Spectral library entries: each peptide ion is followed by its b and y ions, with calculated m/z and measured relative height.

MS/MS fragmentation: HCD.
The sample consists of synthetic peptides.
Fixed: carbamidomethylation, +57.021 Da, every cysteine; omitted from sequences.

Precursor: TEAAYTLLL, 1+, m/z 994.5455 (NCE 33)
231.098 310 b_2
245.186 160 y_2
302.135 999 b_3
373.172 749 b_4
536.235 190 b_5
637.283 220 b_6
750.367 190 b_7

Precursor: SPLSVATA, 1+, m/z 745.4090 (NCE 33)
185.092 400 b_2
191.103 164 y_2
262.140 109 y_3
298.176 999 b_3
385.208 963 b_4
484.277 309 b_5
555.314 363 b_6
656.361 73 b_7
658.377 36 y_7

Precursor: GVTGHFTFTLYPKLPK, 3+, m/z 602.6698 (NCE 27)
147.113 342 y_1
157.097 143 b_2
244.166 257 y_2
258.145 71 b_3
291.702 171 y_5++
300.150 43 b_6++
357.250 86 y_3
373.234 185 y_6++
429.776 43 y_7++
452.225 43 b_5
474.732 100 b_9++
480.300 29 y_8++
531.274 29 b_10++
582.397 999 y_5
604.358 86 y_10++
677.892 114 y_11++
700.341 71 b_7
745.461 342 y_6
774.932 157 y_13++
781.922 143 b_14++
825.456 328 y_14++
847.410 128 b_8
858.545 128 y_7
948.457 200 b_9
1061.542 243 b_10
1224.605 100 b_11

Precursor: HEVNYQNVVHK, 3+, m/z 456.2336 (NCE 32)
147.113 90 y_1
240.614 20 b_4++
267.109 400 b_2
284.172 430 y_2
298.679 10 y_5++
322.145 70 b_5++
366.177 290 b_3
383.240 220 y_3
386.175 20 b_6++
443.196 30 b_7++
480.220 999 b_4
482.309 130 y_4
596.352 310 y_5
643.283 240 b_5
724.410 40 y_6
771.342 50 b_6
885.385 40 b_7
984.453 10 b_8

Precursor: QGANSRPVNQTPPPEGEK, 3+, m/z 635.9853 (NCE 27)
147.113 50 y_1
186.087 50 b_2
257.124 50 b_3
333.177 50 y_3
377.193 375 y_7++
427.716 50 y_8++
462.736 75 b_9++
526.765 75 b_10++
559.272 50 y_5
577.289 125 b_11++
656.325 175 y_6
724.878 25 y_13++
753.378 999 y_7
768.394 75 y_14++
810.422 25 b_8
825.416 125 y_15++
854.425 125 y_8
860.934 100 y_16++
889.445 175 y_17++
924.465 25 b_9
1153.571 50 b_11

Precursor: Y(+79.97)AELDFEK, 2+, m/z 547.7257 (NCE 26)
147.113 200 y_1
276.155 120 y_2
315.074 719 b_2
326.171 40 y_5++
423.224 200 y_3
426.211 10 y_7++
444.117 190 b_3
538.251 599 y_4
557.201 40 b_4
651.335 749 y_5
672.228 60 b_5
780.377 999 y_6
851.415 290 y_7
948.339 20 b_7